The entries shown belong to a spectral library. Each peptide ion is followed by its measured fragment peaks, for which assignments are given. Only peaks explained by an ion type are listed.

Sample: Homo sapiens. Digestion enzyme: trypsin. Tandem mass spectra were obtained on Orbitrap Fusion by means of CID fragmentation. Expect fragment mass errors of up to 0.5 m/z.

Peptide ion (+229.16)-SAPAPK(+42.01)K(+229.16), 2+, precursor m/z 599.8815
[289.19 70] <a1>,[317.28 277] <b1>,[360.26 182] <a2>,[370.23 80] <b2-H2O>,[376.27 192] <y1>
[388.39 646] <b2>,[406.29 37] <y5++>,[485.21 39] <b3>,[546.43 65] <y2>,[556.35 320] <b4>
[590.85 248] <precursor-H2O++>,[635.37 31] <b5-H2O>,[643.51 662] <y3>,[714.45 85] <y4>,[811.66 999] <y5>
[823.41 100] <b6>,[882.49 186] <y6>,[883.61 19] <y6 M+1>
Reliability: 99%

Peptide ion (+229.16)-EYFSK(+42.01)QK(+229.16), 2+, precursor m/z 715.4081
[331.27 288] <a1>,[359.18 664] <b1>,[376.34 572] <y1>,[487.35 147] <y2-NH3>,[494.34 306] <a2>
[504.41 574] <y2>,[641.43 209] <a3>,[669.26 789] <b3>,[674.38 411] <y3>,[675.28 179] <y3 M+1>
[706.54 981] <precursor-H2O++>,[756.31 287] <b4>,[761.37 920] <y4>,[908.54 908] <y5>,[926.50 384] <b5>
[1054.59 488] <b6>,[1071.71 999] <y6>,[1072.65 356] <y6 M+1>
Reliability: 99%

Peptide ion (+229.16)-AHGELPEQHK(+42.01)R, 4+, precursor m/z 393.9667
[175.16 62] <y1>,[219.72 301] <b2++>,[248.29 232] <b3++>,[273.14 52] <a1>,[301.21 111] <b1>
[305.90 168] <y4++>,[312.74 372] <b4++>,[345.24 195] <y2>,[369.37 531] <b5++>,[418.69 649] <y6++>
[438.45 145] <b2>,[467.18 520] <a3 or b10+++>,[473.49 113] <b7-H2O++>,[475.23 238] <y7++>,[482.47 999] <b7++ or y3>
[546.30 64] <b8++>,[568.46 429] <y9++>,[610.21 54] <y4>,[624.22 133] <b4>,[737.33 238] <b5>
[738.43 57] <b5 M+1>
Reliability: 99%

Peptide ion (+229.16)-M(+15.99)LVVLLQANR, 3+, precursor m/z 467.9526
[289.32 97] <y2>,[295.32 106] <b3++>,[301.26 97] <y5++>,[344.73 163] <b4++>,[357.84 113] <y6++>
[360.34 258] <y3>,[401.37 539] <b5++>,[407.25 64] <y7++>,[458.13 999] <b6++>,[488.25 494] <y4>
[489.29 98] <y4 M+1>,[557.49 256] <b8++>,[589.21 116] <b3>,[601.31 215] <y5>,[602.36 48] <y5 M+1>
[688.33 255] <b4>,[714.51 91] <y6>,[801.57 251] <b5>,[802.61 48] <b5 M+1>,[813.47 53] <y7>
[914.55 29] <b6>
Reliability: 99%

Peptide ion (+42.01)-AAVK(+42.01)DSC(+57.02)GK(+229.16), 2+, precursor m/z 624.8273
[256.21 65] <a3>,[284.17 254] <b3>,[376.36 201] <y1>,[433.35 473] <y2>,[454.22 404] <b4>
[483.32 271] <y6++>,[532.74 463] <y7++>,[568.19 554] <y8++>,[569.51 196] <b5>,[593.05 388] <y3>
[594.23 46] <y3 M+1>,[615.69 999] <precursor-H2O++>,[656.27 223] <b6>,[680.24 323] <y4>,[795.40 722] <y5>
[796.43 62] <y5 M+1>,[798.33 180] <b7-H2O>,[855.33 51] <b8-H2O>,[873.24 46] <b8>,[947.41 60] <y6-H2O>
[965.56 351] <y6>
Reliability: 99%